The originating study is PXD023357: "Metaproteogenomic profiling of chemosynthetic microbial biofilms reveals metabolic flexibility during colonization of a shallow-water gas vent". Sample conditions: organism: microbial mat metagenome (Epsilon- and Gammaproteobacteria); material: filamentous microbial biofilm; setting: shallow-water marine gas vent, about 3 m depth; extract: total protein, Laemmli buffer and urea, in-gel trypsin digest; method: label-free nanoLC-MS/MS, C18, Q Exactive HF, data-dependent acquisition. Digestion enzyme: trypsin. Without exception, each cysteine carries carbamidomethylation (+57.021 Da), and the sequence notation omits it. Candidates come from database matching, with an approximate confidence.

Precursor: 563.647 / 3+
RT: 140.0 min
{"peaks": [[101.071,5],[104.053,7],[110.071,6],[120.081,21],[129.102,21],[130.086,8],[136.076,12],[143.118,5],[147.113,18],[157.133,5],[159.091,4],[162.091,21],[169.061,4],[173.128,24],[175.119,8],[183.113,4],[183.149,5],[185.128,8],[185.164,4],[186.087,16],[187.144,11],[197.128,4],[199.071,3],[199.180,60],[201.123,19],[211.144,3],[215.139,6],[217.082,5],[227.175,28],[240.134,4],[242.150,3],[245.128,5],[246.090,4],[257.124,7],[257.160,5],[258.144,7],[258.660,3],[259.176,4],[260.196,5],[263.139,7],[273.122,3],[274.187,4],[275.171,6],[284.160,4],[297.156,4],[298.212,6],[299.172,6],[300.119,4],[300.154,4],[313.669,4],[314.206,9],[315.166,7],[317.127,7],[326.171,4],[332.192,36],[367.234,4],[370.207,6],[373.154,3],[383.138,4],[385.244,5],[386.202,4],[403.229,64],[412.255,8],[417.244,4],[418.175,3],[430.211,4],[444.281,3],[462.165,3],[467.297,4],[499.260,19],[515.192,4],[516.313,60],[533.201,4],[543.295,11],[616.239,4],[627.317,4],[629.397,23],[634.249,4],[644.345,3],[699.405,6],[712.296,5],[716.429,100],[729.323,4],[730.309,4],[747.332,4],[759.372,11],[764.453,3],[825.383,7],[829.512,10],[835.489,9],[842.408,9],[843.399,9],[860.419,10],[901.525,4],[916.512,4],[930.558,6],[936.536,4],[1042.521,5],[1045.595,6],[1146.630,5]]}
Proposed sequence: LIANMTDTISLIAGQK
Certainty: confident, 99%
Close rivals: nothing close
Modified residues: none
Formula: C73H129N19O24S
Share of listed intensity explained: 73%
Cleavages seen: 14 of 15
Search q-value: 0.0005
Measured neutral mass: 1687.919 Da
Stretches of unproven order: none
Peaks accounted for:
101.071 imm. Q
104.053 imm. M
129.102 y1-18
130.086 y1-17
147.113 y1
157.133 int(IA-28)
173.128 int(IS-28)
183.113 int(IS-18)
185.128 int(IA)
186.087 int(AN)
187.144 int(TI-28)
197.128 int(TI-18)
199.071 int(TD-18)
199.180 a2
201.123 int(IS)
215.139 int(TI)
217.082 int(TD)
227.175 b2
242.150 int(IAG)
246.090 int(NM)
257.124 int(AGQ)
257.160 y2-18
258.144 y2-17
258.660 y5^2+
275.171 y2
298.212 b3
299.172 int(IAN)
314.206 int(ISL)
315.166 y3-17
317.127 int(ANM)
332.192 y3
370.207 int(IAGQ)
385.244 int(SLIA)
386.202 y4-17
403.229 y4
412.255 b4
418.175 int(ANMT)
430.211 int(IANM)
462.165 int(NMTD)
516.313 y5
543.295 b5
627.317 b6-17
629.397 y6
644.345 b6
699.405 y7-17
716.429 y7
759.372 b7
829.512 y8
842.408 b8-18
860.419 b8
930.558 y9
1042.521 b10-18
1045.595 y10
1146.630 y11